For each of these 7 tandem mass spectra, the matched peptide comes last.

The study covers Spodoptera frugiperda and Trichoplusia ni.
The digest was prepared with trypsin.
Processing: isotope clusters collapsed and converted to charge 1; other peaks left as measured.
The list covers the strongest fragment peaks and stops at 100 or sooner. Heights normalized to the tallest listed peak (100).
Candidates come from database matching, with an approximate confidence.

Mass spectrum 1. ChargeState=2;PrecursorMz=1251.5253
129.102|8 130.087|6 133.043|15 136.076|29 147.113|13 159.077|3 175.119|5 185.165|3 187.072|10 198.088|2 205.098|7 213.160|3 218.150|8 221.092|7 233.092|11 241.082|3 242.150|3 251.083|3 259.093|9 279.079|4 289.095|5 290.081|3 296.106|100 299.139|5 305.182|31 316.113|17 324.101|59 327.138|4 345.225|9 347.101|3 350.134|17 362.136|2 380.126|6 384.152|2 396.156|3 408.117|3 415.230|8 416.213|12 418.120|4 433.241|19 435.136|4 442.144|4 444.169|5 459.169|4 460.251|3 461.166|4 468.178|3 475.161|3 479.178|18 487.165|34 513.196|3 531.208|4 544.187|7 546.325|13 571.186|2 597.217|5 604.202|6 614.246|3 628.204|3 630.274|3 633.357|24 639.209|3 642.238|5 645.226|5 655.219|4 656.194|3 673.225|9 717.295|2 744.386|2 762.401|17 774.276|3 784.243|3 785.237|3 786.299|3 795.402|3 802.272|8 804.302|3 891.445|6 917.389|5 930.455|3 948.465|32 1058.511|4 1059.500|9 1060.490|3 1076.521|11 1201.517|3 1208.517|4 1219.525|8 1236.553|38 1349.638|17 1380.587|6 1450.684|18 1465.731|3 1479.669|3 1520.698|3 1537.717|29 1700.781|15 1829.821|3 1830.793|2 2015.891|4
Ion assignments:
y1-H2O+ 129.102
y1-NH3+ 130.087
a1+ 133.043
imm(Y) 136.076
y1+ 147.113
internal SA 159.077
internal GE 187.072
y2+ 218.150
internal YG 221.092
internal EE-H2O 241.082
internal LQ 242.150
internal EE 259.093
internal C[Carbamidomethyl]Q 289.095
a2+ 296.106
y3+ 305.182
internal GEE 316.113
b2+ 324.101
internal YGE 350.134
y4-H2O+ 415.230
y4-NH3+ 416.213
y4+ 433.241
a3+ 459.169
internal C[Carbamidomethyl]QGE 475.161
internal YGEE 479.178
b3+ 487.165
internal YYGE 513.196
b4+ 544.187
y5+ 546.325
y6+ 633.357
b5-H2O+ 655.219
b5+ 673.225
y7-H2O+ 744.386
y7+ 762.401
a6+ 774.276
b6+ 802.272
y8+ 891.445
y9-H2O+ 930.455
y9+ 948.465
y10-H2O+ 1058.511
y10-NH3+ 1059.500
y10+ 1076.521
y11-NH3+ 1219.525
y11+ 1236.553
y12+ 1349.638
y13+ 1450.684
y14-NH3+ 1520.698
y14+ 1537.717
y15+ 1700.781
y16+ 1829.821
y18+ 2015.891
Peptide call: C[Carbamidomethyl]YYGEEYSTLC[Carbamidomethyl]QGEESLQSAK
Reliability: very high
Modified residues: carbamidomethylation on C1 and carbamidomethylation on C11
Formula: C105H156N26O41S2
Precursor mass error: -0.1 ppm
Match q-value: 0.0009

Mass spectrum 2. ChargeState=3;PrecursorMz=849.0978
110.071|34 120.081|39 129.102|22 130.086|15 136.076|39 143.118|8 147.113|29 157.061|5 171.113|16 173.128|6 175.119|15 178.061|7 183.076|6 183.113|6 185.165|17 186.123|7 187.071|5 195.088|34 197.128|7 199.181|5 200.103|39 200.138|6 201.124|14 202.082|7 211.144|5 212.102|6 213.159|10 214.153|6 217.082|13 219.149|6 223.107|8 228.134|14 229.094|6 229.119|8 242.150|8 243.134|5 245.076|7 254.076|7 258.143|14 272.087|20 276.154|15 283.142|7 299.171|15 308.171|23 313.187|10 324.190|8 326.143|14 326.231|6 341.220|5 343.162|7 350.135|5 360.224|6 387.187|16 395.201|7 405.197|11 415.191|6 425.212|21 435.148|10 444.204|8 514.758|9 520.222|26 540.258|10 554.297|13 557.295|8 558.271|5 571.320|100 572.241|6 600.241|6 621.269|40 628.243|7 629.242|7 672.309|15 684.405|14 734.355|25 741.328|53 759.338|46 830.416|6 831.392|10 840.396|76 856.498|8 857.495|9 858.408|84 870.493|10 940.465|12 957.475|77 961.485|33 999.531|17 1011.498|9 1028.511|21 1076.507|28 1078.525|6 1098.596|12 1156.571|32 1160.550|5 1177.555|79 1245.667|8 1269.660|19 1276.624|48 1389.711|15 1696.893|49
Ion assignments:
imm(H) 110.071
y1-H2O+ 129.102
y1-NH3+ 130.086
imm(Y) 136.076
internal VA-CO 143.118
y1+ 147.113
internal VA 171.113
internal IS-CO 173.128
internal IS-H2O 183.113
internal LV-CO 185.165
b2+ 195.088
internal AQ 200.103
internal LN-CO 200.138
internal IS 201.124
internal NS 202.082
internal LV 213.159
internal QL-CO 214.153
internal TD 217.082
internal LN 228.134
internal DL 229.119
internal QL 242.150
internal DE 245.076
y2-H2O+ 258.143
y2+ 276.154
internal VAQ 299.171
b3+ 308.171
internal AQL 313.187
internal QLV 341.220
internal DLN 343.162
y3-H2O+ 387.187
b4+ 395.201
y3+ 405.197
internal TDLN 444.204
b10++ 514.758
y4+ 520.222
b5-H2O+ 540.258
b5+ 558.271
y5+ 621.269
b6+ 672.309
y6+ 734.355
b7-H2O+ 741.328
b7+ 759.338
a8+ 830.416
b8-H2O+ 840.396
b8+ 858.408
b9+ 957.475
y8+ 961.485
b10-NH3+ 1011.498
b10+ 1028.511
y9+ 1076.507
b11+ 1156.571
y10+ 1177.555
b12+ 1269.660
y11+ 1276.624
y12+ 1389.711
Peptide call: GHISYNSVVAQLVTDLNLTDEEK
Reliability: very high
Modified residues: none
Formula: C110H177N29O40
Precursor mass error: +0.3 ppm
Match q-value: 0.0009

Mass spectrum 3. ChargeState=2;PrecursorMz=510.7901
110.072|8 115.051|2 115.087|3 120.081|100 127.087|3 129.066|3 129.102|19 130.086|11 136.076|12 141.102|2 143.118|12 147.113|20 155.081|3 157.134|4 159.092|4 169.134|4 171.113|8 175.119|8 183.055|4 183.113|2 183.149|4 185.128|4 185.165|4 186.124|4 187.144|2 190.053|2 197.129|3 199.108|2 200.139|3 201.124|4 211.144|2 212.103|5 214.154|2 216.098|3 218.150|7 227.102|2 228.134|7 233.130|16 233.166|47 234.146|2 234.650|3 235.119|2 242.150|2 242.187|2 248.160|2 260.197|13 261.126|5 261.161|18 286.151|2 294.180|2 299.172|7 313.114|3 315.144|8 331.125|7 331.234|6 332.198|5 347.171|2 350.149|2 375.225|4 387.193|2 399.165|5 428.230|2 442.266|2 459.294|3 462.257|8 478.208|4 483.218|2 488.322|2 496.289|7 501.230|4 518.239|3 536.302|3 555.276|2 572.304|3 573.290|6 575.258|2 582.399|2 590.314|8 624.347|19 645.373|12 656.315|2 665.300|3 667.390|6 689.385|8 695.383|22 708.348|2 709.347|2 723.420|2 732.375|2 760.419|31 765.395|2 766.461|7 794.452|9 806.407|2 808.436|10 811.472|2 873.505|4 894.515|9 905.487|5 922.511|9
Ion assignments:
imm(F) 120.081
y1-H2O+ 129.102
y1-NH3+ 130.086
internal AV-CO 143.118
y1+ 147.113
internal LA-CO 157.134
internal AV 171.113
internal LA 185.128
internal VQ-CO 200.139
internal QS 216.098
internal VQ 228.134
a2+ 233.166
y2-H2O+ 242.187
y2+ 260.197
b2+ 261.161
internal AVQ 299.172
internal QSD-H2O 313.114
internal QSD 331.125
b3+ 332.198
y3+ 375.225
y4+ 462.257
y5-H2O+ 572.304
y5-NH3+ 573.290
y5+ 590.314
y6+ 689.385
y7+ 760.419
y8+ 873.505
Peptide call: FLAVQSDLK
Reliability: very high
Modified residues: none
Formula: C47H77N11O14
Precursor mass error: +0.5 ppm
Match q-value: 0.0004

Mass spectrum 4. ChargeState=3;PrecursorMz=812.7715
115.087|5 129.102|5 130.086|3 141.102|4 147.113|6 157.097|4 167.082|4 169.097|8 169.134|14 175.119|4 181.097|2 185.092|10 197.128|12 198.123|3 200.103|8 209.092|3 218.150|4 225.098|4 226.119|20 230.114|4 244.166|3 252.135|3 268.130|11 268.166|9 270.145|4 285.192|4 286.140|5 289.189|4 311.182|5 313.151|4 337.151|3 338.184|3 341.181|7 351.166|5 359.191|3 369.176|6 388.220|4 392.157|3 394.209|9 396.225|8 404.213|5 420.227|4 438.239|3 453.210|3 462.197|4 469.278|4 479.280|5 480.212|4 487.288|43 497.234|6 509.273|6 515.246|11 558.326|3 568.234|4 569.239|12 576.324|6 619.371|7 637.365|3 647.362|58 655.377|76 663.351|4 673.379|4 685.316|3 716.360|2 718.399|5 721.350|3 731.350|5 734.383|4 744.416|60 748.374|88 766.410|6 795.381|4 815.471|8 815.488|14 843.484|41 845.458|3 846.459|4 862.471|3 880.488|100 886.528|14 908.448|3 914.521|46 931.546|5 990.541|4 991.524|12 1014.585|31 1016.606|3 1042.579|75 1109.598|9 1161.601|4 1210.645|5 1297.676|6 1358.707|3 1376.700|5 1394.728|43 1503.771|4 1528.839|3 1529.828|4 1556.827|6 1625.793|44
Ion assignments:
y1-H2O+ 129.102
y1-NH3+ 130.086
internal PA-CO 141.102
y1+ 147.113
internal PS-CO 157.097
internal PS-H2O 167.082
internal PA 169.097
internal PV-CO 169.134
internal PS 185.092
internal PV 197.128
internal QP-CO 198.123
internal AQ 200.103
y2+ 218.150
internal QP 226.119
internal TQ 230.114
internal APT-H2O 252.135
internal PST-H2O 268.130
internal APV 268.166
internal APT 270.145
internal PST 286.140
y3+ 289.189
b3+ 311.182
internal QPS 313.151
internal APTA 341.181
internal PQPA 394.209
internal PVAQ 396.225
y5-H2O+ 469.278
y5+ 487.288
internal PAPTAA 509.273
internal PSTTQ 515.246
y6+ 558.326
b6+ 576.324
a7+ 619.371
y7-H2O+ 637.365
b7+ 647.362
y7+ 655.377
b8+ 744.416
y8-NH3+ 766.410
a9+ 815.488
b9+ 843.484
y9-H2O+ 862.471
y9+ 880.488
a10+ 886.528
b10+ 914.521
y10-H2O+ 990.541
y10-NH3+ 991.524
a11+ 1014.585
b11+ 1042.579
y11+ 1109.598
y12+ 1210.645
y13+ 1297.676
y14+ 1394.728
b16+ 1556.827
Peptide call: GPRPAPAPVAQPSTTQPQPAPTAAK
Reliability: very high
Modified residues: none
Formula: C107H174N32O33
Precursor mass error: +0.2 ppm
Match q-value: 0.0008
Protein: SFRICE_000817 (SFRICE_000817, A0A2H1WKT6)

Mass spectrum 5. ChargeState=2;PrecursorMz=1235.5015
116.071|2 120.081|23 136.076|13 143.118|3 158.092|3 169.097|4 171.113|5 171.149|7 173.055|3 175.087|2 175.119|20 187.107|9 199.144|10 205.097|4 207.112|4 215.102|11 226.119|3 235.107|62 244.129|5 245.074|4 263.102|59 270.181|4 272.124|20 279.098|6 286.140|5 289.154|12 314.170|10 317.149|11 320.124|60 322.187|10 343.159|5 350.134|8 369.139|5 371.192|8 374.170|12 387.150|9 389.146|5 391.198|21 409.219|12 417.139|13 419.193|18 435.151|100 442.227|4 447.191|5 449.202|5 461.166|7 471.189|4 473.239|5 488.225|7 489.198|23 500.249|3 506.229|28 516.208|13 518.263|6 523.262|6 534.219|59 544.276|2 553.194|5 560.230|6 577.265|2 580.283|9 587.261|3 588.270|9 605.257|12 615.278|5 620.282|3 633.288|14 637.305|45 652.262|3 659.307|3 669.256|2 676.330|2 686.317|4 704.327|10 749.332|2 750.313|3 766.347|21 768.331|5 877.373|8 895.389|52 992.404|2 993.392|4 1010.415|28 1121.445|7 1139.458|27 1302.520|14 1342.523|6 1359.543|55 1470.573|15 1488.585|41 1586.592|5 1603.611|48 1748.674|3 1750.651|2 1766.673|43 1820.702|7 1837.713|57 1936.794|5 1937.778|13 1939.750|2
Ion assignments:
imm(F) 120.081
imm(Y) 136.076
internal VA-CO 143.118
y1-NH3+ 158.092
internal VA 171.113
internal VV-CO 171.149
internal GD 173.055
y1+ 175.119
internal DV-CO 187.107
internal VV 199.144
internal FG 205.097
internal DV 215.102
a2+ 235.107
internal DE 245.074
b2+ 263.102
internal VVA 270.181
internal GDV 272.124
internal YD 279.098
internal DVV 314.170
b3+ 320.124
y2+ 322.187
internal AYD 350.134
internal GDVV 371.192
y3+ 409.219
b4-H2O+ 417.139
internal FGDV 419.193
b4+ 435.151
internal VAYD 449.202
b5-H2O+ 516.208
y4+ 523.262
b5+ 534.219
y5+ 580.283
b6-H2O+ 615.278
y6-NH3+ 620.282
b6+ 633.288
y6+ 637.305
a7+ 676.330
b7-H2O+ 686.317
b7+ 704.327
y7+ 766.347
y8-H2O+ 877.373
y8+ 895.389
y9-H2O+ 992.404
y9-NH3+ 993.392
y9+ 1010.415
y10-H2O+ 1121.445
y10+ 1139.458
y11+ 1302.520
y12-NH3+ 1342.523
y12+ 1359.543
y13-H2O+ 1470.573
y13+ 1488.585
y14-NH3+ 1586.592
y14+ 1603.611
y15-H2O+ 1748.674
y15+ 1766.673
y16+ 1837.713
y17+ 1936.794
Peptide call: DFGDVVAYDEGYEDEEGGNSFR
Reliability: very high
Modified residues: none
Formula: C106H144N26O43
Precursor mass error: +0.2 ppm
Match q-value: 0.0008

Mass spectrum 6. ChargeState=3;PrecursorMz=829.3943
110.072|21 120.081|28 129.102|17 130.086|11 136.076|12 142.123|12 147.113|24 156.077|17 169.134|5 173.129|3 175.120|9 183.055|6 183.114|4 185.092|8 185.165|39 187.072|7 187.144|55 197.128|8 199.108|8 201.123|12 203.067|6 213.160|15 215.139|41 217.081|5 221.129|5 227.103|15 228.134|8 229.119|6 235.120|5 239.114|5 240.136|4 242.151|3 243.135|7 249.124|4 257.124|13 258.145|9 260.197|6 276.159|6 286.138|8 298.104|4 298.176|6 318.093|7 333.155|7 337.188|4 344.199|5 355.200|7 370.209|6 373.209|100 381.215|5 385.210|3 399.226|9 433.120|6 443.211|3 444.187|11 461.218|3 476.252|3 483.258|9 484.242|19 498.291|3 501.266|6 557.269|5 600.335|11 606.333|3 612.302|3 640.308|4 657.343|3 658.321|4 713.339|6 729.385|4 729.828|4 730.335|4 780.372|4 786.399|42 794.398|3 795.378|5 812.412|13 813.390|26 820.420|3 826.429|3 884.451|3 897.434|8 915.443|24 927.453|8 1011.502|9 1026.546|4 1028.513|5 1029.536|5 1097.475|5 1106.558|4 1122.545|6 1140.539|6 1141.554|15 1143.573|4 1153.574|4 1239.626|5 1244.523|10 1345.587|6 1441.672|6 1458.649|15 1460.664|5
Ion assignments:
imm(H) 110.072
imm(F) 120.081
y1-H2O+ 129.102
y1-NH3+ 130.086
y1+ 147.113
internal TV-CO 173.129
internal TV-H2O 183.114
internal EG 187.072
a2+ 187.144
b2-H2O+ 197.128
internal PE-CO 199.108
internal TV 201.123
internal DS 203.067
b2+ 215.139
internal TF-CO 221.129
internal PE 227.103
internal VQ 228.134
internal DL 229.119
internal HT 239.114
internal LE 243.135
internal TF 249.124
y2-H2O+ 258.145
y2+ 276.159
internal GEV 286.138
internal DSD 318.093
b3-H2O+ 344.199
y3-H2O+ 355.200
y3+ 373.209
internal DSDD 433.120
b4+ 476.252
y4-H2O+ 483.258
y4-NH3+ 484.242
y4+ 501.266
y5+ 600.335
y6+ 729.385
b13++ 729.828
b13++ M+1 730.335
y14++ 780.372
y7+ 786.399
b7+ 826.429
y8-H2O+ 897.434
y8+ 915.443
b8+ 927.453
y9-NH3+ 1011.502
b9+ 1026.546
y9+ 1028.513
b10+ 1141.554
y10+ 1143.573
y12+ 1345.587
b13+ 1458.649
y13+ 1460.664
Peptide call: ITFNVNHTVDSDDLEGEVQPEK
Reliability: very high
Modified residues: none
Formula: C106H164N28O41
Precursor mass error: +0.1 ppm
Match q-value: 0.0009

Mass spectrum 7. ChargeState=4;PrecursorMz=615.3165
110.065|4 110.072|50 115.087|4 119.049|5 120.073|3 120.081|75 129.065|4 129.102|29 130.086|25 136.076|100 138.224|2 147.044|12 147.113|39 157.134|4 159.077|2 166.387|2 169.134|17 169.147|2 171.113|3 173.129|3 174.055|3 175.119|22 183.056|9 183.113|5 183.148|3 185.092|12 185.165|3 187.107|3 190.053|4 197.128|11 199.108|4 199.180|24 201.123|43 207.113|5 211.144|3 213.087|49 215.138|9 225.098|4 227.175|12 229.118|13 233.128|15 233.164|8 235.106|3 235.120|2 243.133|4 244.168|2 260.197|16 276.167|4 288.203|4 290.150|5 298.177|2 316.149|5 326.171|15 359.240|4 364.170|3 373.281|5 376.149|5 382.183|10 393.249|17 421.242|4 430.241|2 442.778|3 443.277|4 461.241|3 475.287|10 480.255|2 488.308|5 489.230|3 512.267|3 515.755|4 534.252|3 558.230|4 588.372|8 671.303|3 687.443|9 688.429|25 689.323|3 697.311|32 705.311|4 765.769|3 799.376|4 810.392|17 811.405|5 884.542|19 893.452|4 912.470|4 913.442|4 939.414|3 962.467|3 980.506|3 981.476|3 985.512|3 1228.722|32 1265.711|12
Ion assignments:
imm(H) 110.072
imm(F) 120.081
y1-H2O+ 129.102
y1-NH3+ 130.086
imm(Y) 136.076
y1+ 147.113
internal PV-CO 169.134
internal SI-CO 173.129
internal SI-H2O 183.113
internal PD-CO 185.092
internal VS 187.107
internal PV 197.128
internal LL-CO 199.180
internal SI 201.123
internal FS-CO 207.113
internal PD 213.087
internal LL 227.175
internal DI 229.118
a2+ 233.128
internal FS 235.106
internal HP 235.120
y2+ 260.197
internal SID 316.149
internal PDI 326.171
y3+ 373.281
b3+ 376.149
y8++ 442.778
a4+ 461.241
y4+ 488.308
b4+ 489.230
y6+ 688.429
y8+ 884.542
y17++ 985.512
y11+ 1265.711
Peptide call: YPDIFSFADHPFHPVSIDLLK
Reliability: high
Modified residues: none
Formula: C119H168N26O31
Precursor mass error: +0.0 ppm
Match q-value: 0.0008